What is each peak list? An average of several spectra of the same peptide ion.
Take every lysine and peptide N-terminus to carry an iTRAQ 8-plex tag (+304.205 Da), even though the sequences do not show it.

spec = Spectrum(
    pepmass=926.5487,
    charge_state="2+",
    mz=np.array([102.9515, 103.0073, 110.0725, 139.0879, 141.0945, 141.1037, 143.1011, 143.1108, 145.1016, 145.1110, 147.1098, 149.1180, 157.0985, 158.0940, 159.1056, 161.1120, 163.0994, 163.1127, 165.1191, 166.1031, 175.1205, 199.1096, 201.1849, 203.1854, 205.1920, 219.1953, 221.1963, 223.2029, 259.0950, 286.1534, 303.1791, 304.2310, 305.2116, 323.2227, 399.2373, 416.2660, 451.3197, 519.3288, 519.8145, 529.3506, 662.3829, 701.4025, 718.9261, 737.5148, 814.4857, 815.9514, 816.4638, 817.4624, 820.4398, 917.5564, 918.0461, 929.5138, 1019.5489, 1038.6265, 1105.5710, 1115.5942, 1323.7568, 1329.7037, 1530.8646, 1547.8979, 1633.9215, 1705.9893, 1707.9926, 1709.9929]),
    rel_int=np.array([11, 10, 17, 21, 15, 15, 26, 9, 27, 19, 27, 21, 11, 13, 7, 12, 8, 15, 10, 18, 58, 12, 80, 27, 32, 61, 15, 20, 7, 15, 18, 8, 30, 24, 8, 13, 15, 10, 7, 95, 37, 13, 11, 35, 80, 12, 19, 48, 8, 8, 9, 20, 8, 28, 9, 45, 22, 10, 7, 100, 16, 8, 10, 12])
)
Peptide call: KWDLGDIIGAR
Conf.: high
Backbone bonds with an ion: 8 of 10; Species: Escherichia coli; Residues whose order the peaks leave open: G5-D6, G9-A10
Peak annotations:
mz,ion
529.35,y5
814.49,y8
175.12,y1
1115.59,y10
662.38,b6 2+
737.51,b1
305.21,whole tag
1038.63,b3
1323.76,b6
929.51,y9
303.18,y3
286.15,y3-NH3
158.09,y1-NH3
416.27,y4
701.40,y7
718.93,b7 2+
918.05,p-NH3 2+
399.24,y4-NH3
917.56,p-H2O 2+

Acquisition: The origin of the sample is Escherichia coli. Precursor fragmentation: HCD.